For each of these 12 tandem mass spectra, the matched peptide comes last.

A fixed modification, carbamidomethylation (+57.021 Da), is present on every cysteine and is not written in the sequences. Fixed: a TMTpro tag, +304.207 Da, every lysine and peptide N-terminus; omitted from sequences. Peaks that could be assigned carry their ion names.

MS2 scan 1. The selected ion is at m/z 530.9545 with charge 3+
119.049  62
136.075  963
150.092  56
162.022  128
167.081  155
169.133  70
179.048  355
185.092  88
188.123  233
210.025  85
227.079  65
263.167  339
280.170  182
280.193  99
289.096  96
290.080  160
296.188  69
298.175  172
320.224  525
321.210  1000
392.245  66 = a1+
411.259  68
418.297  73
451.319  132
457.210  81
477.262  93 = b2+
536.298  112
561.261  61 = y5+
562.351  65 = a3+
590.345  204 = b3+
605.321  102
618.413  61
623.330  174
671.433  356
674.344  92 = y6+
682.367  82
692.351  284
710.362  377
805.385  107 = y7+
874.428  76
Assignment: DGIPVMLADEAR
Chance of being right: 90%
Mass error: +0.6 ppm
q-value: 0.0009
Residues whose order the peaks leave open: D1-G2, P4-V5, A8-R12

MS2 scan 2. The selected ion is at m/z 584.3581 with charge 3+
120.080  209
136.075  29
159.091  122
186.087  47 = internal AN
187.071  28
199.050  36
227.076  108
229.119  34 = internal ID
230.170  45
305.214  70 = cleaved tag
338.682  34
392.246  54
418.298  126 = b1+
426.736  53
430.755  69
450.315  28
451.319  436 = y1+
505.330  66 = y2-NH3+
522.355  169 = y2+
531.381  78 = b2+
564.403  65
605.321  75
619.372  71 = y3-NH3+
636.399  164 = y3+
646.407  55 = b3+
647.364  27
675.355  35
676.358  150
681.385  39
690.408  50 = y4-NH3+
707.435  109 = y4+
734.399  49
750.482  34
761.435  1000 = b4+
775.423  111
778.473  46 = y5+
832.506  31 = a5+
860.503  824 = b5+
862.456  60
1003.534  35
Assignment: IIDDVLAANAK
Chance of being right: 99%
Mass error: +2.2 ppm
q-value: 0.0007
Residues whose order the peaks leave open: none

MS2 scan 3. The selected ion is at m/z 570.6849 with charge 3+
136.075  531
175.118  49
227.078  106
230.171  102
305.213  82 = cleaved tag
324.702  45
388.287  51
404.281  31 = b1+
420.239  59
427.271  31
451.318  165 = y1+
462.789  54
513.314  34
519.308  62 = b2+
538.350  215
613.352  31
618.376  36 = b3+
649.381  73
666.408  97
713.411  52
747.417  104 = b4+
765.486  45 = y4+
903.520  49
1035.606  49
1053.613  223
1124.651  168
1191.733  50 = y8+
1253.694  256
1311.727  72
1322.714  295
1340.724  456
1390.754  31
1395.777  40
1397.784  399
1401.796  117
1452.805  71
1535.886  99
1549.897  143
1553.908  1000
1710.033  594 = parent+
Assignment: VDVEVVGTRK
Chance of being right: 90%
Mass error: -0.2 ppm
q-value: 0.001
Residues whose order the peaks leave open: G7-R9

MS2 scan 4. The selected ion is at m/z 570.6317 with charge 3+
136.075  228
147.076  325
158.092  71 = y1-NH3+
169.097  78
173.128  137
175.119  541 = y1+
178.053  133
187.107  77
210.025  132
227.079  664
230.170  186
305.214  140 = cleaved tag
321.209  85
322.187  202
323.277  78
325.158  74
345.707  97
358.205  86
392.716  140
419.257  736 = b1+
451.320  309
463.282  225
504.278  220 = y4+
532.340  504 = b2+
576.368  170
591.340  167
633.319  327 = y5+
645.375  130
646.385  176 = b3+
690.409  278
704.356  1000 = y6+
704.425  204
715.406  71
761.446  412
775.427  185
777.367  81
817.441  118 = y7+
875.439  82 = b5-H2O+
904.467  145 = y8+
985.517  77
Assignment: NINCSIAESIER
Chance of being right: 99%
Mass error: -0.4 ppm
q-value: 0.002
Residues whose order the peaks leave open: S9-E11

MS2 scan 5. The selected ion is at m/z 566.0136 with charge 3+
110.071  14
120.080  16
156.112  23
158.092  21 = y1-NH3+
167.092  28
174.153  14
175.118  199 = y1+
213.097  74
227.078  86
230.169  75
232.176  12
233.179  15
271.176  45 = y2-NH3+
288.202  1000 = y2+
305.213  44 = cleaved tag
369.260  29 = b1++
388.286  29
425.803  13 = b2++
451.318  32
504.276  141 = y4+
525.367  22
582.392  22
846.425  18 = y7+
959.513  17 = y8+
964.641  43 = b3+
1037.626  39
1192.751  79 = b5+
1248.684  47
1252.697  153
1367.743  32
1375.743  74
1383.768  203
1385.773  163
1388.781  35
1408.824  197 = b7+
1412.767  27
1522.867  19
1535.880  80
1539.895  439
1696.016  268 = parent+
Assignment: KINIDTDIR
Chance of being right: 99%
Mass error: +0.8 ppm
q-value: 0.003
Residues whose order the peaks leave open: I4-D5, T6-D7

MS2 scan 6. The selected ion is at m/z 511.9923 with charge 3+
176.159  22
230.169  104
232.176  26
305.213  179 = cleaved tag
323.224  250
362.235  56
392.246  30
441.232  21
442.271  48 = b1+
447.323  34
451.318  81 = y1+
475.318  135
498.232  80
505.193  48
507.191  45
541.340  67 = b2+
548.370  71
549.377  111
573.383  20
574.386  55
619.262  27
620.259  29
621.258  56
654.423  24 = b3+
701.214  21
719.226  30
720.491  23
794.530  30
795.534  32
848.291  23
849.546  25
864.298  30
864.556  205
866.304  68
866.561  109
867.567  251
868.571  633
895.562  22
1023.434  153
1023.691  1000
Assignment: HVIIATGSK
Chance of being right: 90%
Mass error: +1.0 ppm
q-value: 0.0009
Residues whose order the peaks leave open: I4-S8

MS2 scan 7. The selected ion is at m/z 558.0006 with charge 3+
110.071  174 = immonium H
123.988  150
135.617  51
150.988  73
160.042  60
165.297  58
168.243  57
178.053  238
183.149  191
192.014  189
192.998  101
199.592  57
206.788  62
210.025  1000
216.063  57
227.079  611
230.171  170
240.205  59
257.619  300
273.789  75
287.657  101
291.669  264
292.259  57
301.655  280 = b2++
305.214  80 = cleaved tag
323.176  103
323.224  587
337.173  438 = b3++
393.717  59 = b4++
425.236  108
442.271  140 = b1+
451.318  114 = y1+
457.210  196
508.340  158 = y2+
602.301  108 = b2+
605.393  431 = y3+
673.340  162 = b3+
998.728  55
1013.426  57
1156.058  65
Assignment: HCALAPIPGK
Chance of being right: 99%
Mass error: +0.7 ppm
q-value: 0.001
Residues whose order the peaks leave open: A5-I7

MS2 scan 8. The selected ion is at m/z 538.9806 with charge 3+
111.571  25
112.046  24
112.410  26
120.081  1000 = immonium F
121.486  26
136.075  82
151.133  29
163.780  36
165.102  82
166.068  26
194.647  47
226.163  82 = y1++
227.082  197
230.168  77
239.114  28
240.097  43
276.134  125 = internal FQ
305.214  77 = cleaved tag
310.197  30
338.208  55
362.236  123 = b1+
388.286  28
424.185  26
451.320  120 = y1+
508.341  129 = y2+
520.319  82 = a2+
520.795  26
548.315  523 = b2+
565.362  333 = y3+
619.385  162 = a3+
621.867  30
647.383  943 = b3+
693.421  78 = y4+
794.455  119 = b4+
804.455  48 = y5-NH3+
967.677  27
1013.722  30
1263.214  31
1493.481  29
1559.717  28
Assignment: GWVFQQGGK
Chance of being right: 99%
Mass error: +1.5 ppm
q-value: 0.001
Residues whose order the peaks leave open: none

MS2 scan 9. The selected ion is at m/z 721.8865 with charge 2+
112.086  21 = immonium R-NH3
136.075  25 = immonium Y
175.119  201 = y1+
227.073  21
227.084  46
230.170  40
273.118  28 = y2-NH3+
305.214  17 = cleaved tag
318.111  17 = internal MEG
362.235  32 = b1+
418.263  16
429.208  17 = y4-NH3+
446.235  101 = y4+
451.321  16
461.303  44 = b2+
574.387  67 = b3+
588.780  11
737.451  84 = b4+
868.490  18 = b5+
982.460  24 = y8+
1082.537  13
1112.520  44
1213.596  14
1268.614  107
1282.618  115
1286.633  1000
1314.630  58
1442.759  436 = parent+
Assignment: GVLYMEGVDR
Chance of being right: 99%
Mass error: +1.7 ppm
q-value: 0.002
Residues whose order the peaks leave open: G7-D9

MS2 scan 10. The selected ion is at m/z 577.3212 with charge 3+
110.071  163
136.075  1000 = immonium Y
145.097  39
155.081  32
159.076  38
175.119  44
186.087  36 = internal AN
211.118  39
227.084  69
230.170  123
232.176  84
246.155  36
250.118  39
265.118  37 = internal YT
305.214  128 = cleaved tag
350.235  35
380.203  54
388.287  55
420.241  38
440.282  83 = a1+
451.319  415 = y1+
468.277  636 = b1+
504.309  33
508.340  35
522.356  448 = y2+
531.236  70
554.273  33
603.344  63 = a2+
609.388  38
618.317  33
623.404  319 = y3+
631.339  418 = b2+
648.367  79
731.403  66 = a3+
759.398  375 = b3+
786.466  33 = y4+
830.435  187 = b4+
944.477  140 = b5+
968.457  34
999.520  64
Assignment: YYQANYTAK
Chance of being right: 99%
Mass error: +4.9 ppm
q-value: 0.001
Residues whose order the peaks leave open: none

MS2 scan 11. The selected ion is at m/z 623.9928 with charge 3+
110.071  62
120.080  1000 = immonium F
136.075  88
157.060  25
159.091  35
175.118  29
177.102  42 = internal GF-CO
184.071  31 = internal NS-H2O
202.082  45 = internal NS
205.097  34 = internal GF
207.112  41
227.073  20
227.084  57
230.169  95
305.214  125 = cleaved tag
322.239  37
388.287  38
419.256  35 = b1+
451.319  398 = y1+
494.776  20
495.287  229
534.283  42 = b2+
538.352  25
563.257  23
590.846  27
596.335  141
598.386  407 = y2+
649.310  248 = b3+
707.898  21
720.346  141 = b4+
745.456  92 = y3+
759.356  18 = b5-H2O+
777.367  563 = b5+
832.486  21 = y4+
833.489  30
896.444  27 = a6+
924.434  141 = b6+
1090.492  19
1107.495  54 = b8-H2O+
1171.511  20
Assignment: NDDAGFNSFFK
Chance of being right: 99%
Mass error: +0.6 ppm
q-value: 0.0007
Residues whose order the peaks leave open: none

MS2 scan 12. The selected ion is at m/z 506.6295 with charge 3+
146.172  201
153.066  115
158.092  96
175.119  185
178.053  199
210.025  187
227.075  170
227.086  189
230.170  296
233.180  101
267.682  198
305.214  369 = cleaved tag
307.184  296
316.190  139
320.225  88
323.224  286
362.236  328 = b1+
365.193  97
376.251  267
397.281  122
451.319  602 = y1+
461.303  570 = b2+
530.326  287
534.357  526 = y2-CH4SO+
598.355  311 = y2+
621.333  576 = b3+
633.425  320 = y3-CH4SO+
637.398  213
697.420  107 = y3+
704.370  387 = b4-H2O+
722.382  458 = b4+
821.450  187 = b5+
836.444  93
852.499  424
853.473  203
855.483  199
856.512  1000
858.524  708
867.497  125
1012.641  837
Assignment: GVCTVVM[Oxidation]K
Chance of being right: 99%
Mass error: +4.2 ppm
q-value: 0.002
Residues whose order the peaks leave open: none

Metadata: Cleaved with trypsin. Instrument of acquisition: Orbitrap Exploris 480. Note that fragments of known charge are reported as if singly charged.